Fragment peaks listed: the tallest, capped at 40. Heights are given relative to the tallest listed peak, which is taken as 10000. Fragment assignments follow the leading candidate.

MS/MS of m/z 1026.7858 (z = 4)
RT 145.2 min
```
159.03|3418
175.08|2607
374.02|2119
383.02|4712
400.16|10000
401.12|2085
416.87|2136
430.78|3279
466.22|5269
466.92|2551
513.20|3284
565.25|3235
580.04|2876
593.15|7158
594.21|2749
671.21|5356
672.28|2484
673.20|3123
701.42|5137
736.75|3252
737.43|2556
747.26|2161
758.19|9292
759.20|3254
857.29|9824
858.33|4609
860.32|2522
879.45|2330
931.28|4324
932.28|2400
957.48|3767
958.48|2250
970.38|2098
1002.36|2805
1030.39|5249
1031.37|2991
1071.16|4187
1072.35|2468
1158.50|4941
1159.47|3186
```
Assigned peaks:
159.03 imm(W)
175.08 y1
374.02 b7 2+
383.02 y3-NH3
400.16 y3
401.12 y3 isotope
430.78 b8 2+
466.22 b9 2+
513.20 y4
580.04 b11 2+
593.15 b5
594.21 b5 isotope
671.21 y6
672.28 y6 isotope
673.20 b6-NH3 or b12 2+
701.42 b13 2+ or y13 2+
736.75 b14 2+
747.26 b7
758.19 y7
759.20 y7 isotope
857.29 y8
858.33 y8 isotope
860.32 b8
879.45 b17 2+
931.28 b9
932.28 b9 isotope
957.48 b19 2+
970.38 y9
1002.36 a10
1030.39 b10
1031.37 b10 isotope
1158.50 b11
1159.47 b11 isotope
Putative peptide: RHEGLPGLAVQWGAIGDVGILVETM[+15.9949]STNDTIVSGTLPQR [99%]
Chemical formula: C178H291N51O58S | Calculated mass: 4103.1110 Da | Mass error: +0.8 ppm | Bond coverage: 16 of 38 | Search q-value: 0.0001 | Protein match: Fatty acid synthase (FASN, P49327) | Order not shown by the fragments: R1-L5, P6-G7, W12-A14, I15-D17, V18-G19, I20-T30, G34-T35, P37-Q38

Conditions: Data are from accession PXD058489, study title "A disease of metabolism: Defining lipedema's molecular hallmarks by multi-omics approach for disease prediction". The material is from Homo sapiens. The digestion used trypsin. Instrument for these spectra: Orbitrap Fusion Lumos. The fragment scans are low resolution (about ±0.5 m/z).